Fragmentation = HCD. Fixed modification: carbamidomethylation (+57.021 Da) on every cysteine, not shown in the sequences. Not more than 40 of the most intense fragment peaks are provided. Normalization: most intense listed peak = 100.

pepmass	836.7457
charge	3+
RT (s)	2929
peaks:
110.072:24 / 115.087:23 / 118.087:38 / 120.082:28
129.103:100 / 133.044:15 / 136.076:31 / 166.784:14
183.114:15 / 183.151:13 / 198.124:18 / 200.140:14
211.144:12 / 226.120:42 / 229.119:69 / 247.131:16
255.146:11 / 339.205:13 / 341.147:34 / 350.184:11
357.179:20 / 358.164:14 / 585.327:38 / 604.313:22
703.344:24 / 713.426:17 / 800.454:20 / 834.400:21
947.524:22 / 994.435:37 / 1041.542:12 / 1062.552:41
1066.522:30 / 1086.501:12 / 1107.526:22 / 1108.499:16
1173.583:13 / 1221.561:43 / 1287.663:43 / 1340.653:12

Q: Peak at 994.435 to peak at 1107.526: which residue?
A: The spacing comes out at 113.091. That corresponds to leucine or isoleucine (L/I), residue mass 113.084.

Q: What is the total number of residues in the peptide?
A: Number of residues: 22.

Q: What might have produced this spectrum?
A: {"AKEFGATECINPQDFSKPIQEV": "99%"}

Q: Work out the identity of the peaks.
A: 118.087 is y1 | 120.082 is imm. F | 133.044 is imm. C(cam) | 183.114 is b2-NH3 | 183.151 is int. PI-CO | 198.124 is int. PQ-CO | 200.140 is b2 | 211.144 is int. PI | 226.120 is int. PQ | 229.119 is y2-H2O | 247.131 is y2 | 339.205 is int. PIQ | 341.147 is int. PQD | 357.179 is y3-H2O | 358.164 is y3-NH3 | 585.327 is y5 | 604.313 is b6 | 703.344 is int. PQDFSK | 713.426 is y6 | 800.454 is y7 | 834.400 is b8 | 947.524 is y8 | 994.435 is b9 | 1062.552 is y9 | 1107.526 is b10 | 1173.583 is y10-NH3 | 1221.561 is b11 | 1287.663 is y11

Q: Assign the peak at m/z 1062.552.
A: The ion y9 accounts for m/z 1062.552: the last 9 residues (DFSKPIQEV), charge 1+.

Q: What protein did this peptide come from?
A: Alcohol dehydrogenase class-3 (ADH5, P11766), residues 232 to 253.

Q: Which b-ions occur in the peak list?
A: b2, b6, b8, b9, b10 and b11.